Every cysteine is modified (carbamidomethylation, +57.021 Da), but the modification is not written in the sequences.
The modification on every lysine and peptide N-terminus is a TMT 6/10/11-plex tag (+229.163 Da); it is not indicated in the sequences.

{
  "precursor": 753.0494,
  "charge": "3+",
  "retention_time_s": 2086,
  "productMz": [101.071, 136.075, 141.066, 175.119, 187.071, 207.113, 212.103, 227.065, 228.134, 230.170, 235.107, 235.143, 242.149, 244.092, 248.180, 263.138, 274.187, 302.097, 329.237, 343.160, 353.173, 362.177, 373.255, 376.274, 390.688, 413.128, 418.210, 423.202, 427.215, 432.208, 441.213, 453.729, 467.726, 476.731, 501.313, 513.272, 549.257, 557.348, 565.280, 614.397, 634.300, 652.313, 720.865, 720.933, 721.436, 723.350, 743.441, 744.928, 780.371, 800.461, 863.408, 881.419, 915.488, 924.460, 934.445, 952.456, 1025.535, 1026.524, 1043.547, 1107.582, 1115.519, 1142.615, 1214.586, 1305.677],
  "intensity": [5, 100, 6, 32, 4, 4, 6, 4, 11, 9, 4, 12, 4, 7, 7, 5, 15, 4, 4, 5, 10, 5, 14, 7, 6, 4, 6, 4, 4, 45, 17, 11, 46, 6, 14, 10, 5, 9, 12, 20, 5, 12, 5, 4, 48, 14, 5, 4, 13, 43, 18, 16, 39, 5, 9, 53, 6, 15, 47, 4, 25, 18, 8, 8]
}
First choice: GYDSAGTAYVQDGELQVVR
Posterior probability: 0.99
Theoretical neutral mass: 2256.1225 Da | Precursor mass error: +1.7 ppm | Intensity explained: 70% | Taxon: Oceanidesulfovibrio marinus | Measured neutral mass: 2256.126 Da | Order not shown by the fragments: G1-D3
Annotation: 101.071 [Imm-Q], 136.075 [Imm-Y], 175.119 [y1], 187.071 [internal GE], 207.113 [internal AY-28], 228.134 [internal VQ], 230.170 [whole tag], 235.107 [internal AY], 235.143 [internal YV-28], 242.149 [internal LQ], 244.092 [internal QD], 263.138 [internal YV], 274.187 [y2], 302.097 [internal DGE], 343.160 [internal VQD], 373.255 [y3], 501.313 [y4], 513.272 [y9-18(2+)], 565.280 [b3], 614.397 [y5], 634.300 [b4-18], 652.313 [b4], 723.350 [b5], 743.441 [y6], 780.371 [b6], 800.461 [y7], 863.408 [b7-18], 881.419 [b7], 915.488 [y8], 924.460 [a8], 934.445 [b8-18], 952.456 [b8], 1025.535 [y9-18], 1026.524 [y9-17], 1043.547 [y9], 1115.519 [b9], 1142.615 [y10], 1214.586 [b10], 1305.677 [y11]

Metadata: This sample is of Oceanidesulfovibrio marinus origin. The sample: run type: fraction series; strain: CS1; material: cells. Peptides were generated by digestion with trypsin. Mass spectrometer: Q Exactive Plus. Fragmentation method: HCD.